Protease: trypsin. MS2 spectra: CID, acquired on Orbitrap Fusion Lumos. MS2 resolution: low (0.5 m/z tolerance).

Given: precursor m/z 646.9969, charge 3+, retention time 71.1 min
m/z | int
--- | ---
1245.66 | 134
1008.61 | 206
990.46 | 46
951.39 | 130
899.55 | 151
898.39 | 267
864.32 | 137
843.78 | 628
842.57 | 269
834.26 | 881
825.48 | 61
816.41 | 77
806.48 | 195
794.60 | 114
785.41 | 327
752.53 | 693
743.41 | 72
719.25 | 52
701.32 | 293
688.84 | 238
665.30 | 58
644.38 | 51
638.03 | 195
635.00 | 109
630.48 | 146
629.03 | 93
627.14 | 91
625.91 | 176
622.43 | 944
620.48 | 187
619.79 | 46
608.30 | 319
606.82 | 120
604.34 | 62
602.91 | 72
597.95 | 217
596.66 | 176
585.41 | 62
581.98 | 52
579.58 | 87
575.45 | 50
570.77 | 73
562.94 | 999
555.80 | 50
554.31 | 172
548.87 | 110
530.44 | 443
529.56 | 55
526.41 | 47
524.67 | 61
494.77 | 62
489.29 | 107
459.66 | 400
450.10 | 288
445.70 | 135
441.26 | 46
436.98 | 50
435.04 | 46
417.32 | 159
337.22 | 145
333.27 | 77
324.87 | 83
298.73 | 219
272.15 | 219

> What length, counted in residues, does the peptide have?
15 amino acid residues.

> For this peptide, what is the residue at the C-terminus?
Arginine, i.e. R.

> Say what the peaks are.
y2 (272.15); y5++ (298.73); y9++ (494.77); y11++ (619.79); b2 (441.26); b3 (554.31); b4 (701.32); b5 (864.32); b6 (951.39); b7 (1008.61); y6-H3PO4 (665.30); y6-H3PO4++ (333.27); y7-H2O (816.41); y8-H3PO4++ (417.32); y9-H3PO4++ (445.70); y10-H3PO4++ (489.29); y11-H3PO4++ (570.77); y12-H3PO4++ (644.38); b7-H2O (990.46); b10-H3PO4 (1245.66); b13-H3PO4++ (785.41); b13-H2O++ (825.48); a3 (526.41)

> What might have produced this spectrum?
[TMT6plex]-PNIFYSGPAS[Phospho]PARPR (almost certain)

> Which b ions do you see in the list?
b2, b3, b4, b5, b6 and b7.

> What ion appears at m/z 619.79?
The annotation at m/z 619.79 is y11++, which stands for the last 11 residues (YSGPASPARPR), charge 2+.

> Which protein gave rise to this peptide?
ATPase family AAA domain-containing protein 2 (ATAD2, Q6PL18), residues 318 to 332.